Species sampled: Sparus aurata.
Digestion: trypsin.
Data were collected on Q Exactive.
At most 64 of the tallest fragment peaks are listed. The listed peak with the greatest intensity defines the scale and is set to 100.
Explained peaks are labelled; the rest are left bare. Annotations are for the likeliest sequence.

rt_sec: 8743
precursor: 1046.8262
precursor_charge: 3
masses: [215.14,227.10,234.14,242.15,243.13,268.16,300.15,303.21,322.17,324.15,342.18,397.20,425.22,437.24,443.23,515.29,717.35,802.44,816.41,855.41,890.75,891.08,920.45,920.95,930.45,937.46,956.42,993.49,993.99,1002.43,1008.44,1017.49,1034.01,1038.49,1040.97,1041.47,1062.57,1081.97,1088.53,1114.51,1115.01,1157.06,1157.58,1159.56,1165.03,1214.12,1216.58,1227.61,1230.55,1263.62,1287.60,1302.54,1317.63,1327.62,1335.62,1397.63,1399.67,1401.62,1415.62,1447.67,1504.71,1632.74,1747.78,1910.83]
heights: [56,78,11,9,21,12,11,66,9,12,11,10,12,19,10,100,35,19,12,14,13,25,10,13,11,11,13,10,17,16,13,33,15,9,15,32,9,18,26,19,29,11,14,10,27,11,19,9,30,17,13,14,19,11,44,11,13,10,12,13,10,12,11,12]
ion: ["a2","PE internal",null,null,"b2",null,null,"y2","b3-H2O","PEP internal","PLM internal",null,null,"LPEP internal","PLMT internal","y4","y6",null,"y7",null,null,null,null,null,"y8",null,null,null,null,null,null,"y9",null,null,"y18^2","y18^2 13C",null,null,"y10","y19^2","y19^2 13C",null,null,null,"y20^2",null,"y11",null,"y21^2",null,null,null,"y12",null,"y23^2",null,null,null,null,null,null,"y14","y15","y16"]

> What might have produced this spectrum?
ELPEPLMTFGLYDEWTQASNVSDPDKR
How sure: 99%

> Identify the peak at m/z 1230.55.
The peak at m/z 1230.55 comes from y21^2, that is, the last 21 residues (MTFGLYDEWTQASNVSDPDKR), charge 2+.

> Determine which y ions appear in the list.
y2, y4, y6, y7, y8, y9, y10, y11, y12, y14, y15, y16, y18, y19, y20, y21 and y23.

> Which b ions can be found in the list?
b2.

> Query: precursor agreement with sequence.
Computed m/z 1046.8290, giving -2.7 ppm error.